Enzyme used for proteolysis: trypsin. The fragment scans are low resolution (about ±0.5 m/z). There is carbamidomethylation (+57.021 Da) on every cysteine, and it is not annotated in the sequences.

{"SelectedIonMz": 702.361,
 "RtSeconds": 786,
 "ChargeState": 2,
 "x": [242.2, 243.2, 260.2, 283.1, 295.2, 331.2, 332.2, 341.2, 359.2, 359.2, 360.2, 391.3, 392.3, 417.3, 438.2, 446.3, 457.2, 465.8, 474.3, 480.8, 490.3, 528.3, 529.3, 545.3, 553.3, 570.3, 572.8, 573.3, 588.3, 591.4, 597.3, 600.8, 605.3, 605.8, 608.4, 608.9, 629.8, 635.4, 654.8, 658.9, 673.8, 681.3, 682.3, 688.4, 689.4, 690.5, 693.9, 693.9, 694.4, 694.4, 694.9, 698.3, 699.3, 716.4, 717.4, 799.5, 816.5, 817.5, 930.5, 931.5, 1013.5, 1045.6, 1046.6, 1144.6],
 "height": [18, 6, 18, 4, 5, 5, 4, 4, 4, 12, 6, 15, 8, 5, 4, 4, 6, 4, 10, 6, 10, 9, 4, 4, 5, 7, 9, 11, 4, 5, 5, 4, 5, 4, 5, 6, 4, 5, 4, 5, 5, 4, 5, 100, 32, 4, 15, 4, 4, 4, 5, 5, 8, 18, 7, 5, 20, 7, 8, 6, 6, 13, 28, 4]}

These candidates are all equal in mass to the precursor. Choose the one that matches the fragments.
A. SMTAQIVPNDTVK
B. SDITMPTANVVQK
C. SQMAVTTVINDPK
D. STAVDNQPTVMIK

Choice D (STAVDNQPTVMIK). Matched b and y ions per candidate: 4 for A, 5 for B, 5 for C and 18 for D.

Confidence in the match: confident
Fragment annotation: 688.4 = y6 | 689.4 = y6 M+1 | 816.5 = y7 | 242.2 = b3-H2O | 716.4 = b7 | 260.2 = b3 or y2 | 391.3 = y3 | 1045.6 = y9 | 359.2 = b4 | 490.3 = y4 | 474.3 = b5 | 572.8 = y10(2+) | 930.5 = y8 | 699.3 = b7-NH3 | 717.4 = b7 M+1 | 817.5 = y7 M+1 | 570.3 = b6-H2O | 931.5 = y8 M+1 | 1013.5 = b10 | 698.3 = b7-H2O | 591.4 = y5 | 331.2 = a4 | 799.5 = y7-NH3 | 658.9 = y12(2+) | 608.4 = y11(2+) | 446.3 = a5 | 588.3 = b6 | 465.8 = y8(2+) | 341.2 = b4-H2O